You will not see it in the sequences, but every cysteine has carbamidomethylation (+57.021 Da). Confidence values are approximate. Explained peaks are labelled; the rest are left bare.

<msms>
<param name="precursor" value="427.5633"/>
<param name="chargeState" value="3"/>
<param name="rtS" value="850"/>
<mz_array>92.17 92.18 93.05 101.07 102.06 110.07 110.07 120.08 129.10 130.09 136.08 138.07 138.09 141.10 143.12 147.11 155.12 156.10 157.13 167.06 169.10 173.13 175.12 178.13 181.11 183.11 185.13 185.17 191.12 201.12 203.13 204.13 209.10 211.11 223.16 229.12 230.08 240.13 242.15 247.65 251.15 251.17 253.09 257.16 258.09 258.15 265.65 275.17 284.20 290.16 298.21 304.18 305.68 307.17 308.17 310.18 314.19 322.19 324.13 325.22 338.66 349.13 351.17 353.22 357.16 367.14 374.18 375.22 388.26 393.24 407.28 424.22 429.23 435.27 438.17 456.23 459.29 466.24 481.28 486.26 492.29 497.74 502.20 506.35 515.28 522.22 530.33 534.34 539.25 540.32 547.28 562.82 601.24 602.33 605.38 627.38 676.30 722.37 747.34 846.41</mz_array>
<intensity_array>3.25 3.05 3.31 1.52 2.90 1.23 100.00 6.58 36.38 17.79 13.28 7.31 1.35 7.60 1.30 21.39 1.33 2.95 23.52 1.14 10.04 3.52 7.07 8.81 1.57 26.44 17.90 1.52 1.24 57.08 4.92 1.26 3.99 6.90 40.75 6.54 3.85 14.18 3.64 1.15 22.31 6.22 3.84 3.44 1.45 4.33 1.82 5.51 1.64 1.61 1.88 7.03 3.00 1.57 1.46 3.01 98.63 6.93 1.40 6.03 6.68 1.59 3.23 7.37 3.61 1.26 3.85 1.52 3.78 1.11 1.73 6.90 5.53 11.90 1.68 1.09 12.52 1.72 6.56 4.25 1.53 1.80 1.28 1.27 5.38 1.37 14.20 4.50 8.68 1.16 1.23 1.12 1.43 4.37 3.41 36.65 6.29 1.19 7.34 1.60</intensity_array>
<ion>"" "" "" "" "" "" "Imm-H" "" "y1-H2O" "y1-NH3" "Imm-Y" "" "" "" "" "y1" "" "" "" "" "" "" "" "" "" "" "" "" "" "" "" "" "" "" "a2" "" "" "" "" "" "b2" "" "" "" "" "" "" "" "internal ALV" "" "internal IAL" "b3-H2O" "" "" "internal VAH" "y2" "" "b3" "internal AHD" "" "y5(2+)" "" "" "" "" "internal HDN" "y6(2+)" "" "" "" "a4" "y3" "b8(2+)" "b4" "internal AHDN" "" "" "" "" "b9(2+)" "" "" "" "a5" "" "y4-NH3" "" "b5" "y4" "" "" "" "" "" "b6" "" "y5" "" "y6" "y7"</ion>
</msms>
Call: HIALVAHDNYK
Reliability: 99%
Modifications: none
Precursor error: +0.6 ppm
Intensity explained: 41%
Bonds covered: 9 of 10
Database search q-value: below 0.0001
Protein's organism: Aliivibrio salmonicida
Neutral mass: 1279.668 Da
Order taken from the database: H1-I2

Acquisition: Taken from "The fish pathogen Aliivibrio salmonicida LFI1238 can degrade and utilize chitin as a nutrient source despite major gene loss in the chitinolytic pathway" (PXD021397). This sample is of Aliivibrio salmonicida LFI1238 origin. The digesting enzyme was trypsin. These are HCD spectra acquired on Q Exactive.